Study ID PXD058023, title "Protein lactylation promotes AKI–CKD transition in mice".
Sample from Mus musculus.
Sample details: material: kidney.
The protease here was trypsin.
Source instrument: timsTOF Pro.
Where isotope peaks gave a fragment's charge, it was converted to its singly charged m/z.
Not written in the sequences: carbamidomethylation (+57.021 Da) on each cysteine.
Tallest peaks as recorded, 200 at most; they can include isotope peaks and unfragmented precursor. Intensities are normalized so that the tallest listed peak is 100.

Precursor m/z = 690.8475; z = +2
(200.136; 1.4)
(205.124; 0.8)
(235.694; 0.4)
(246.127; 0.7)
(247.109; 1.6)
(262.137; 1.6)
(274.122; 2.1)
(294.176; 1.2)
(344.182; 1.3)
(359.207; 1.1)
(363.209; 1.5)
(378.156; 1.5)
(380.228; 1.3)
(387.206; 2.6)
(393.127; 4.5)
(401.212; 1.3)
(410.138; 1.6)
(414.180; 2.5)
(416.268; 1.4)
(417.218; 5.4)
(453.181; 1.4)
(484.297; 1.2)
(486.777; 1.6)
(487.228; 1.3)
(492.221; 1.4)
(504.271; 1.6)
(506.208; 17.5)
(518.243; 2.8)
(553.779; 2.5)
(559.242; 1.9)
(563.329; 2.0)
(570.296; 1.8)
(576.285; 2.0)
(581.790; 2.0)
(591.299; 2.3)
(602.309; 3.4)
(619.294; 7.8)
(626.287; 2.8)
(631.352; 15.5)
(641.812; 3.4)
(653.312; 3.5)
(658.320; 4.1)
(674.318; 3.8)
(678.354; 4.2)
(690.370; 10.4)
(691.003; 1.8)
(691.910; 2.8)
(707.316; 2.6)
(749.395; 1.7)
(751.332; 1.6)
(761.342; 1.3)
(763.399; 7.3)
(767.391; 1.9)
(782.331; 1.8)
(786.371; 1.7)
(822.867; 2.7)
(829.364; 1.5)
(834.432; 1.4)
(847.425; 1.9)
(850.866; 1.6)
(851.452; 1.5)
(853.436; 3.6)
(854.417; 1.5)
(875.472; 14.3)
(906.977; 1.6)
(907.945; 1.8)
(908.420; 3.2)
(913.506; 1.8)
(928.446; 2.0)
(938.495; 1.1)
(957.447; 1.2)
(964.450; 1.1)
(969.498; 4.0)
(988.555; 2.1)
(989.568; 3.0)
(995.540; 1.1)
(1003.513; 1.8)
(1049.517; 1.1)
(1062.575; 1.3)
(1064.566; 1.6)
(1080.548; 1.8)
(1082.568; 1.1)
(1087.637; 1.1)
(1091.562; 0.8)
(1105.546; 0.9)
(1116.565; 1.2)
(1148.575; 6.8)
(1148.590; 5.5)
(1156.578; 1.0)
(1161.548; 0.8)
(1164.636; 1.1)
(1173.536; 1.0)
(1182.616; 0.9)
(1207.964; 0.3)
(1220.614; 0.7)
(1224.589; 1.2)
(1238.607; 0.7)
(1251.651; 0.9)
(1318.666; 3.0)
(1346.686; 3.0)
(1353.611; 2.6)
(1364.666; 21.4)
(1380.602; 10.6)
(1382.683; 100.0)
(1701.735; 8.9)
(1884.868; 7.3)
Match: TMCLIMK[+86.0368]NQR
Confidence in the match: probable
Elemental formula: C56H101N17O17S3 | Mass error: +5.9 ppm | Intensity explained: 19% | Backbone bonds with an ion: 6 of 9 | From protein: Sulfide:quinone oxidoreductase, mitochondrial (Sqor, Q9R112) | Organism: Mus musculus | Measured neutral mass: 1379.680 Da
Identified fragments:
393.127: b3
417.218: y3
506.208: b4
591.299: a5
619.294: b5
631.352: y4
875.472: y6
964.450: b7
988.555: y7
1148.590: y8